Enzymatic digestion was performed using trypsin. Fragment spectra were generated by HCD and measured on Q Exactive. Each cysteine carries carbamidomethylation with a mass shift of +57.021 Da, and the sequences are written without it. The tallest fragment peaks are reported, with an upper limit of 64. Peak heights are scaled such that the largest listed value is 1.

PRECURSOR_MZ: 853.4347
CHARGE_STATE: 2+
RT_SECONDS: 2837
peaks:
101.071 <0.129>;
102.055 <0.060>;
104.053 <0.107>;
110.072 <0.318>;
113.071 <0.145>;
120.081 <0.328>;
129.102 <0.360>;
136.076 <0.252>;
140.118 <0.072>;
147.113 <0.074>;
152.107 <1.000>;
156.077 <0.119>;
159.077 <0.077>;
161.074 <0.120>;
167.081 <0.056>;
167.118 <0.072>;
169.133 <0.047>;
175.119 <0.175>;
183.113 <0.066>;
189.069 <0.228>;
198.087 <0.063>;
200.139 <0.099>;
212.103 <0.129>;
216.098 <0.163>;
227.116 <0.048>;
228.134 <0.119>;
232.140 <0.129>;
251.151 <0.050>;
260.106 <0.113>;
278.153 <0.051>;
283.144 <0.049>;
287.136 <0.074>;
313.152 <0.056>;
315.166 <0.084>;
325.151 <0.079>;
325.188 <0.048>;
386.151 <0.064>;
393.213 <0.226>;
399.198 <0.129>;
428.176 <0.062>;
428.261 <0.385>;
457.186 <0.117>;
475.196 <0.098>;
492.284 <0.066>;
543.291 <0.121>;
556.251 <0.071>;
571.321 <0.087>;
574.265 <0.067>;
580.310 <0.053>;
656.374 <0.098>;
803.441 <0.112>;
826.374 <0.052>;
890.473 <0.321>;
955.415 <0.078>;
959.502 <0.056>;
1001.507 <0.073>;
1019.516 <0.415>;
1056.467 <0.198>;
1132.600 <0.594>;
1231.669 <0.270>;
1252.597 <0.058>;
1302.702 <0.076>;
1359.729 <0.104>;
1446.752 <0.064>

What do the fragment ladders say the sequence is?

The neutral mass calculated from the precursor m/z 853.4347 and charge 2+ is 1704.855 Da.

y ladder, read from the C-terminal end, beginning with water plus a proton (19.018):
y1 175.119: +156.101 = R
y2 232.140: +57.021 = G
y? 428.261: +196.121 = possibly P + V (order not shown)
y? 543.291: +115.030 = D
y? 656.374: +113.083 = L/I
y? 803.441: +147.067 = F
y? 890.473: +87.032 = S
y? 1019.516: +129.043 = E
y? 1132.600: +113.084 = L/I
y? 1231.669: +99.069 = V
y? 1302.702: +71.033 = A
y? 1359.729: +57.027 = G
y? 1446.752: +87.023 = S
What is left from the last y ion to MH+: 259.11 = possibly C(+57.02) + V, or M + Q (order not shown)

b series (read from the N-terminus; start 1.007, a proton):
b2 189.069: +188.062 = possibly G + M, or S + T (order not shown)
b3 260.106: +71.037 = A
b? 475.196: +215.090 = possibly N + T, or Q + S (order not shown)
b? 574.265: +99.069 = V

Result: (188.062 Da)ASGAVLESFLD(196.121 Da)GR, incomplete where a mass is shown. I and L are not distinguished.

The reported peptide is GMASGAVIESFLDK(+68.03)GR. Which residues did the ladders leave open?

188.062 = GM (calculated 188.062)
196.121 = K(+68.03) (calculated 196.121)
Its calculated mass is 1704.851 Da, and the precursor gives 1704.855.

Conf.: 99%
What each peak is:
102.06,imm(E)
104.05,imm(M)
120.08,imm(F)
159.08,int. AS
161.07,a2
175.12,y1
189.07,b2
198.09,int. ASG-H2O
216.10,int. ASG
228.13,int. GAV
232.14,y2
260.11,b3
287.14,int. ASGA
315.17,int. SGAV
386.15,b5-H2O
428.26,y3
457.19,b6-H2O
475.20,b6
543.29,y4
556.25,b7-H2O
574.27,b7
656.37,y5
803.44,y6
890.47,y7
1001.51,y8-H2O
1019.52,y8
1132.60,y9
1231.67,y10
1302.70,y11
1359.73,y12
1446.75,y13